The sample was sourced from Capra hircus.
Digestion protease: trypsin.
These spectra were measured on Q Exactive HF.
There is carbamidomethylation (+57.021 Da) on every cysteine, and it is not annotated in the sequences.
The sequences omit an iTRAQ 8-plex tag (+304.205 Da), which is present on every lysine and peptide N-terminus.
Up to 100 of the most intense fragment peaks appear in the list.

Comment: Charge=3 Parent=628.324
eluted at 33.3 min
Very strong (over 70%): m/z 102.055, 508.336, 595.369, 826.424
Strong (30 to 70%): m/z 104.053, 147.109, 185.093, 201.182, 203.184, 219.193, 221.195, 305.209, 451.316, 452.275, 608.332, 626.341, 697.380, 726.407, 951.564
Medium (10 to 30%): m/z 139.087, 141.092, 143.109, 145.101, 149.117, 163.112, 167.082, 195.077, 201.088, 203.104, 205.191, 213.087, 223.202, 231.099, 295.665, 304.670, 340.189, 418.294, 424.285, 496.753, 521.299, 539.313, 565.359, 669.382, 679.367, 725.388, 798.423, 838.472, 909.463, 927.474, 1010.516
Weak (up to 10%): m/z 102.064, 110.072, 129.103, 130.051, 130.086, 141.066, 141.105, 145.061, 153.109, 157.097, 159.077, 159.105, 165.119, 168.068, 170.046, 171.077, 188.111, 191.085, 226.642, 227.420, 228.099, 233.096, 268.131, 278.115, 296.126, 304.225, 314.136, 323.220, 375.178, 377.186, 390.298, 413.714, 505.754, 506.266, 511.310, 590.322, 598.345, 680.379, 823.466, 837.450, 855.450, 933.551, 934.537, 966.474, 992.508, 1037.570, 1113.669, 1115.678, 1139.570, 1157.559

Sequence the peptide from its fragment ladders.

The 3+ precursor ion, m/z 628.324, has neutral mass 1881.950 Da.

Start at 19.018 (water plus a proton) and follow the y series from the C-terminus:
y1 451.316: +432.298 = K(+304.21)
y2 508.336: +57.020 = G
y3 595.369: +87.033 = S
y4 726.407: +131.038 = M
y5 855.450: +129.043 = E
From the last y ion to the intact peptide (MH+): 1027.51 = a gap, left open

b ions in order from the N-terminus, measured from a proton (1.007):
b1 452.275: +451.268 = F with the terminal +304.21
b2 539.313: +87.038 = S
b3 626.341: +87.028 = S
b4 697.380: +71.039 = A
b5 826.424: +129.044 = E
b6 927.474: +101.050 = T
b8 1157.559: +230.085 = a gap that fits E + T (order open)

Joining the ladders at b 927.474 and y 855.450: 101.04 = T

The spectrum is assigned to FSSAETTEMSGK, calculated mass 1881.960 Da.

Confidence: confident, 99%
Fragment ions:
immonium E 102.055
immonium M 104.053
int. SA-18 141.066
int. SG 145.061
int. SA 159.077
int. AE 201.088
cleaved tag 305.209
a1 424.285
y1 451.316
b1 452.275
y2 508.336
a2 511.310
b2-18 521.299
b2 539.313
y3 595.369
a3 598.345
b3-18 608.332
b3 626.341
a4 669.382
b4-18 679.367
b4 697.380
y4 726.407
a5 798.423
b5 826.424
y5-18 837.450
y5 855.450
b6-18 909.463
b6 927.474
b7-18 1010.516
b8 1157.559